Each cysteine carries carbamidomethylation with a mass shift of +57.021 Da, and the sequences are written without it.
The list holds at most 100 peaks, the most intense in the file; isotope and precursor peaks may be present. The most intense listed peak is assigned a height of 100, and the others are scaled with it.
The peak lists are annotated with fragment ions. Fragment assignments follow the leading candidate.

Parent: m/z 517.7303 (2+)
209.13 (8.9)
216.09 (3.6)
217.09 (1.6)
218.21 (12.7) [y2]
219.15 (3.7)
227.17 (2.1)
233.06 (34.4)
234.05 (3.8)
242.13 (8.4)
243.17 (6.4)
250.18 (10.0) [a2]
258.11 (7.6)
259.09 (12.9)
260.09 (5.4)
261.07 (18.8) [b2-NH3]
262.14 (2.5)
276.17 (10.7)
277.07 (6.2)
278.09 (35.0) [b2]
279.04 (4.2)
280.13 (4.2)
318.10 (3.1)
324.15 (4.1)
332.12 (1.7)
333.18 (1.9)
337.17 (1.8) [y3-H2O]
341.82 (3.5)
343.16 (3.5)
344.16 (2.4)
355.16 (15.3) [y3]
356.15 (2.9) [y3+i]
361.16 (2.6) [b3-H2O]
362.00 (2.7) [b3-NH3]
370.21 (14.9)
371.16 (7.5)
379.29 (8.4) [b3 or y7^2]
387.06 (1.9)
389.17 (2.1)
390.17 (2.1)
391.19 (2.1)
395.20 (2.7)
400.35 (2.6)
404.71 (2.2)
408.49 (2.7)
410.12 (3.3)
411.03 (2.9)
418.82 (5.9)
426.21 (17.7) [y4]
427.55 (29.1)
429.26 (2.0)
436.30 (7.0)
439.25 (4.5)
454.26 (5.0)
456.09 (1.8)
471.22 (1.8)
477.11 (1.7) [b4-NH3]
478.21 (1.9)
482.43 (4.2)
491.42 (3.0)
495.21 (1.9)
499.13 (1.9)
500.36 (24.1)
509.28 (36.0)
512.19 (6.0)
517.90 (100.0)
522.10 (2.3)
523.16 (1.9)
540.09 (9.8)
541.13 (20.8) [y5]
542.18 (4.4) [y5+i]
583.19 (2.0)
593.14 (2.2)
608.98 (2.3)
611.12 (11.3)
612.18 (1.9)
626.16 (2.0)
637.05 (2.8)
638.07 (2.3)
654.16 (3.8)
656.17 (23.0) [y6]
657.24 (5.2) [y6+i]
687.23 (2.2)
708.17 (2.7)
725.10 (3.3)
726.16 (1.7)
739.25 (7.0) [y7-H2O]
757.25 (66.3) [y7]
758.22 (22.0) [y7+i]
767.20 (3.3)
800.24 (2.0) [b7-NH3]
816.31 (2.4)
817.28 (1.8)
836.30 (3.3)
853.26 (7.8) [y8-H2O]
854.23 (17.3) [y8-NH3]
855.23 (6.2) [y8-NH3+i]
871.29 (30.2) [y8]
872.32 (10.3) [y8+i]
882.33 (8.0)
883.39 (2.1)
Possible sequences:
1. YNTDDAHAK (prob. 99%)
Precursor error: -0.4 ppm; Explained intensity: 41%; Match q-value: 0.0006; Protein match: Oligopeptide-binding protein OppA (oppA, P24141); Protein's organism: Bacillus subtilis; Peptide ends: one end was not made by the enzyme; Order taken from the database: A8-K9

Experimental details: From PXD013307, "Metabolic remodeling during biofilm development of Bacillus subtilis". Sample: Bacillus subtilis subsp. subtilis NCIB 3610 = ATCC 6051 = DSM 10. Sample details: strain: NCIB 3610; material: pellicle biofilm cells; time: 28 h. The peptides result from digestion with trypsin. The peptide ions were fragmented by HCD. Expect fragment mass errors of up to 0.5 m/z.